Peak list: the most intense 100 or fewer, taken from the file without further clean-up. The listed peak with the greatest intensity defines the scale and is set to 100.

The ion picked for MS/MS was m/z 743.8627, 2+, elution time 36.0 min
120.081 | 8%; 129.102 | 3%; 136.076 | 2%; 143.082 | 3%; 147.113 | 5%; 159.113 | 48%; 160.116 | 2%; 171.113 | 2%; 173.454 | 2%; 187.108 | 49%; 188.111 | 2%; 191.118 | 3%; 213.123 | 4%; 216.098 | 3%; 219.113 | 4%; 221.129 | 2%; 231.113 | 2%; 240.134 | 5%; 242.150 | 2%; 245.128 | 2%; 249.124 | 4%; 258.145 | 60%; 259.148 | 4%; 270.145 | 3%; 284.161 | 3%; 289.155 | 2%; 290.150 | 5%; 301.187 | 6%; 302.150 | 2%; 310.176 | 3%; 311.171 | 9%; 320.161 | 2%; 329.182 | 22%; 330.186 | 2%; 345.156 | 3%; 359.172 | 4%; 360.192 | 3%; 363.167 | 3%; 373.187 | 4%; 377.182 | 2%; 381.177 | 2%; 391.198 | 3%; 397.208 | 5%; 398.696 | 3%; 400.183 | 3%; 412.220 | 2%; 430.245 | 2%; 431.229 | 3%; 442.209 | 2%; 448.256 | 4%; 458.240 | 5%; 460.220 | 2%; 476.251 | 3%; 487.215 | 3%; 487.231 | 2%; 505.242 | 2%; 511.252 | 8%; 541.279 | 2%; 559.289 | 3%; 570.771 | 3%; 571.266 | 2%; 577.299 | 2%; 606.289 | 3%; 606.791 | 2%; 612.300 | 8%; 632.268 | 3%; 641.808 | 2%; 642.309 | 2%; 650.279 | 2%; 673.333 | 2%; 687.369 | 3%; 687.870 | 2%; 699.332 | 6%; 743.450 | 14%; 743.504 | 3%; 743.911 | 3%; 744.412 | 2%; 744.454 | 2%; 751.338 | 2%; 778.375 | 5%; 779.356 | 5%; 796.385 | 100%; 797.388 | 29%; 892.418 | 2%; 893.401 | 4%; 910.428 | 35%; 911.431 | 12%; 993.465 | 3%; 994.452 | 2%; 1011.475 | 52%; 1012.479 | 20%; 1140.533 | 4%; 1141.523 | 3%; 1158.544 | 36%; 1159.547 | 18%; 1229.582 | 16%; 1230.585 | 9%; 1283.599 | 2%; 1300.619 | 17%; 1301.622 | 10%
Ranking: {"SVAAFTNPSTNSYK": 0.99}
Mods: none
Formula: C65H99N17O23
Precursor mass error: +0.6 ppm
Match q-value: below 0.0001
Order taken from the database: S1-V2
Peak assignments: y1 147.113; y2 310.176; y3 397.208; y4 511.252; y5 612.300; y6 699.332; y7 796.385; y7^2 398.696; y8 910.428; y9 1011.475; y10 1158.544; y11 1229.582; y12 1300.619; b2 187.108; b3 258.145; b4 329.182; b5 476.251; b6 577.299; y1-H2O 129.102; y7-H2O 778.375; y7-NH3 779.356; y8-H2O 892.418; y8-NH3 893.401; y9-H2O 993.465; y9-NH3 994.452; y10-H2O 1140.533; y10-H2O^2 570.771; y11-H2O^2 606.289; y12-NH3 1283.599; y12-H2O^2 641.808; b3-H2O 240.134; b4-H2O 311.171; b5-H2O 458.240; b6-H2O 559.289; b7-H2O 673.333; a2 159.113; a4 301.187; a5 448.256; internal AA 143.082; internal VA 171.113; internal AF-CO 191.118; internal TN 216.098; internal AF 219.113; internal FT-CO 221.129; internal FT-H2O 231.113; internal VAA 242.150; internal FT 249.124; internal AAF 290.150; internal AFT-H2O 302.150; internal AFT 320.161; internal FTN-H2O 345.156; internal FTN 363.167; internal AAFT 391.198; internal TNPS 400.183; internal FTNP 460.220; internal PSTNS 487.215; internal PSTNSY 650.279; F immonium 120.081; Y immonium 136.076; a2 M+1 160.116; b2 M+1 188.111; b3 M+1 259.148; b4 M+1 330.186; y11-H2O^2 M+1 606.791; y12-H2O^2 M+1 642.309; y7 M+1 797.388; y8 M+1 911.431; y9 M+1 1012.479; y10 M+1 1159.547; y11 M+1 1230.585; y12 M+1 1301.622

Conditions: Species listed for the study: Sulfurospirillum multivorans and Sulfurospirillum cavolei NBRC 109482. Sample details: material: cells; extract: crude extract, short SDS gel cleanup. The protease used was trypsin. MS/MS on Orbitrap Fusion, fragmentation by HCD.